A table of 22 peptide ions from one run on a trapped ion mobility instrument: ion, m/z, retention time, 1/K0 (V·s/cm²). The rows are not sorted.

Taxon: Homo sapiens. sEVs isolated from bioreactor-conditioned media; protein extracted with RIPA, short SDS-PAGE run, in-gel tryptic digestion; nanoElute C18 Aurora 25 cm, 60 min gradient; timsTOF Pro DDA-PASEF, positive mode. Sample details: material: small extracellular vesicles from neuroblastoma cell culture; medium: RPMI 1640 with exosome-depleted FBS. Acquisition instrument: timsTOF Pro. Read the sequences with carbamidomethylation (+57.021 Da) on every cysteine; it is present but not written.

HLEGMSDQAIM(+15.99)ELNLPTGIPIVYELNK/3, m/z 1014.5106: 53.4 min, 1/K0 1.047
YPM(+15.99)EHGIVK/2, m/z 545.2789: 11.3 min, 1/K0 0.876
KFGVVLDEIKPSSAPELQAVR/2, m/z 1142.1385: 35.9 min, 1/K0 1.283
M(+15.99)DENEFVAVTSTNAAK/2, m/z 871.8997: 26.0 min, 1/K0 1.073
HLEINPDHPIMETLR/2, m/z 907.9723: 37.9 min, 1/K0 1.151
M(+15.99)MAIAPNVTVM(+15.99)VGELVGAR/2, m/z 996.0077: 45.5 min, 1/K0 1.175
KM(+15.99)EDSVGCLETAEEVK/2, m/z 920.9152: 20.4 min, 1/K0 1.110
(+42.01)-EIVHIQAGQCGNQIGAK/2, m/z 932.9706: 26.7 min, 1/K0 1.129
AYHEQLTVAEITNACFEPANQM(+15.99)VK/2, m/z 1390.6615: 35.7 min, 1/K0 1.331
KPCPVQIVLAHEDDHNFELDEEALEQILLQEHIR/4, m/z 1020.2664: 50.8 min, 1/K0 1.201
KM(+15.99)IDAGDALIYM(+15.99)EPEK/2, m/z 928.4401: 25.5 min, 1/K0 1.111
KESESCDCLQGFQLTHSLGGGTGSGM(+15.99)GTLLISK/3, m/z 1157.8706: 37.0 min, 1/K0 1.091
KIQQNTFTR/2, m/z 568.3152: 9.9 min, 1/K0 0.913
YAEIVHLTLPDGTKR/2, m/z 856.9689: 29.4 min, 1/K0 1.135
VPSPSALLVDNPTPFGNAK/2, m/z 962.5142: 43.0 min, 1/K0 1.175
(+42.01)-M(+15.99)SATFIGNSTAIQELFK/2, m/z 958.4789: 54.8 min, 1/K0 1.152
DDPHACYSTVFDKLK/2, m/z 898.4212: 28.8 min, 1/K0 1.140
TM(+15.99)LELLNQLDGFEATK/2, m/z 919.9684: 47.2 min, 1/K0 1.130
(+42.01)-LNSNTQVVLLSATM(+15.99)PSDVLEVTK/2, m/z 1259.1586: 49.9 min, 1/K0 1.330
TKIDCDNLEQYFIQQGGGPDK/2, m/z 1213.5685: 36.2 min, 1/K0 1.256
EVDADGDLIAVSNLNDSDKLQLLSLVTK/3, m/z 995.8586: 53.1 min, 1/K0 1.221
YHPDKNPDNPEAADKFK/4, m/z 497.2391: 11.1 min, 1/K0 0.812